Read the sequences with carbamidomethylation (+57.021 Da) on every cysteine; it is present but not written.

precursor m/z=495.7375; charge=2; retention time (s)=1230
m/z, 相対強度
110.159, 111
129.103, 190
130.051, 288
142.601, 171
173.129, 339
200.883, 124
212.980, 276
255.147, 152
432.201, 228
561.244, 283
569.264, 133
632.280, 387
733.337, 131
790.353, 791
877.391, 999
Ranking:
#1 ISGTAECPR - 99%
Chemical formula: C39H67N13O15S
Bond coverage: 6 of 8
Protein match: Large ribosomal subunit protein uL18 (rplR, Q839E8)
Taxon: Enterococcus faecalis
Measured neutral mass: 989.460 Da
Fragment annotation:
173.13 a2
255.15 y2-NH3
432.20 y3
561.24 y4
632.28 y5
733.34 y6
790.35 y7
877.39 y8

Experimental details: enzyme=trypsin. Recorded on Q Exactive HF.